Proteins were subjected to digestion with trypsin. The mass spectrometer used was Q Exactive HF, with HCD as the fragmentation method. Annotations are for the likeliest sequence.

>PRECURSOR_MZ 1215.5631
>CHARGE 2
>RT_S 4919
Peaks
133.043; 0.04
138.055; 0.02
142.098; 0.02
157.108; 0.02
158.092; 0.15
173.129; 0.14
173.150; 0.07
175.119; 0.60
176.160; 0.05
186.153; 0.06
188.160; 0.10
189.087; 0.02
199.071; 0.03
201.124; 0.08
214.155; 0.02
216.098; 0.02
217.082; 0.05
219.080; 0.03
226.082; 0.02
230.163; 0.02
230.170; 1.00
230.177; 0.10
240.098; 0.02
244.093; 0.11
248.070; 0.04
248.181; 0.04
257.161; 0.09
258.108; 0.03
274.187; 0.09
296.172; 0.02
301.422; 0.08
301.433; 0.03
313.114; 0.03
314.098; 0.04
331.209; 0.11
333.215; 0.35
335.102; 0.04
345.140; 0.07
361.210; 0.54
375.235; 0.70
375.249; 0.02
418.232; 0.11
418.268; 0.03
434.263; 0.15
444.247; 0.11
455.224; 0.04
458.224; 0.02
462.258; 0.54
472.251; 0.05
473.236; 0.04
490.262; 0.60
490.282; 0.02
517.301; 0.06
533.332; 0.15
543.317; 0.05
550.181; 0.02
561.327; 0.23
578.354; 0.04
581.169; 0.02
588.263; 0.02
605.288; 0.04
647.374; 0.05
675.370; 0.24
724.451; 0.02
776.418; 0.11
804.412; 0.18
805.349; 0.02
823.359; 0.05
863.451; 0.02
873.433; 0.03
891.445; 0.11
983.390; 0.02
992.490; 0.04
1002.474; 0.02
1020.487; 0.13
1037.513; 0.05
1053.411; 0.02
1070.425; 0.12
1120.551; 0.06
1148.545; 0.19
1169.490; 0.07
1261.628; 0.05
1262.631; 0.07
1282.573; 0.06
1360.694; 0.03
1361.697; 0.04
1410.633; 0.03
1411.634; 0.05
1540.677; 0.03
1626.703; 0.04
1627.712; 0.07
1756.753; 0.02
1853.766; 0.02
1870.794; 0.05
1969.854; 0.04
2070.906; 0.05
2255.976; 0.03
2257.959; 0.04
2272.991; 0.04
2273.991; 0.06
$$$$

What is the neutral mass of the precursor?
It is 2429.112 Da, since (m/z − 1.00728) × 2 gives that value.

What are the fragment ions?
cleaved tag at 230.170; y3 at 375.235; y4 at 490.262; y1 at 175.119; b2 at 462.258; b1 at 361.210; a1 at 333.215; b4 at 675.370; b3 at 561.327; b8 at 1148.545; b5 at 804.412; y1-NH3 at 158.092; a3 at 533.332; a2 at 434.263; internal TV-CO at 173.129; b7 at 1020.487; y9 at 1070.425; a5 at 776.418; b6 at 891.445; b2-H2O at 444.247; internal NE at 244.093; y2 at 274.187; y2-NH3 at 257.161; internal TV at 201.124; y10 at 1169.490; y14+i at 1627.712; internal SEQ at 345.140; b9+i at 1262.631; a8 at 1120.551; y11 at 1282.573; y4-H2O at 472.251; a4 at 647.374; internal ES at 217.082; b3-H2O at 543.317; b9 at 1261.628; y12+i at 1411.634; y7 at 823.359; internal SC[+57.0215] at 248.070; internal SC[+57.0215]S at 335.102; y4-NH3 at 473.236; a7 at 992.490; b10+i at 1361.697; y14 at 1626.703; imm C(cam) at 133.043; y5 at 605.288; internal EQ at 258.108; b6-H2O at 873.433; b10 at 1360.694; internal ES-H2O at 199.071; y12 at 1410.633; internal SM at 219.080; internal SEQL at 458.224; internal NE-H2O at 226.082; y5-NH3 at 588.263; internal NE-CO at 216.098; y8 at 983.390; y7-H2O at 805.349; internal EQ-H2O at 240.098; y1-H2O at 157.108; b7-H2O at 1002.474; internal ES-CO at 189.087; a6 at 863.451

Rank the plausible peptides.
* [+229.1629]-MTVNESEQLVSC[+57.0215]SMDDTVR, high